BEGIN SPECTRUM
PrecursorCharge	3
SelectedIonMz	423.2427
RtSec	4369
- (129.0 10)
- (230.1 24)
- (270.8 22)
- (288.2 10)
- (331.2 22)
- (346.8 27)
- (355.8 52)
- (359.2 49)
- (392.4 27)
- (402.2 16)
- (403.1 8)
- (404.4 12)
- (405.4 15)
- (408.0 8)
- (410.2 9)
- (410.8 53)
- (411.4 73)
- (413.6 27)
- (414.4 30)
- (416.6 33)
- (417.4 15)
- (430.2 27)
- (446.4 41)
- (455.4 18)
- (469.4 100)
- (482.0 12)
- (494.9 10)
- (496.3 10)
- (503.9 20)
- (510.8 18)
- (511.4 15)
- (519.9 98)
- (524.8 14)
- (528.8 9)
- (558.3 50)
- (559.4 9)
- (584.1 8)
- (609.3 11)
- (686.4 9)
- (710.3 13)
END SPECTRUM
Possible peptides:
  TKTPGPGAQAALR (very high)
Modifications: none
Formula: C54H94N18O17
Calculated monoisotopic mass: 1266.7044 Da
Precursor mass error: +1.4 ppm
Share of listed intensity explained: 64%
Backbone bonds with an ion: 9 of 12
Observed mass: 1266.706 Da
Stretches of unproven order: P4-G5, G7-A8, L12-R13
Peak annotations: {"230.1": "b(2)", "288.2": "y(2)", "331.2": "b(3)", "346.8": "b(8)-H2O++", "355.8": "b(8)++", "359.2": "y(3)", "392.4": "y(8)++", "410.8": "b(9)-H2O++", "417.4": "precursor-H2O+++", "430.2": "y(4)", "446.4": "b(10)-H2O++", "455.4": "b(10)++", "469.4": "y(10)++", "482.0": "b(11)-H2O++", "519.9": "y(11)++", "558.3": "y(5)", "559.4": "y(5) isotope", "584.1": "y(12)++", "686.4": "y(7)", "710.3": "b(8)"}

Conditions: Biological source: Lathyrus oleraceus. The study compares root proteome responses of a highly symbiotically responsive pea genotype (k-8274) and a low-responsive genotype (k-3358) grown in non-sterile soil. Plants were left uninoculated, given mineral nitrogen, inoculated with rhizobia, or co-inoculated with rhizobia and arbuscular mycorrhizal fungi, and roots were harvested after four weeks. This deposit holds only a subset of runs (control and rhizobia plus AMF). Recorded for this sample: strain: k-3358 (low responsive); material: root; treatment: Rhizobium leguminosarum bv. viciae RCAM 1026 + arbuscular mycorrhizal fungi; time: 4 weeks growth; medium: non-sterile soil. Proteins were proteolysed with trypsin. Recorded with CID fragmentation (instrument: LTQ Orbitrap). Expect fragment mass errors of up to 0.5 m/z.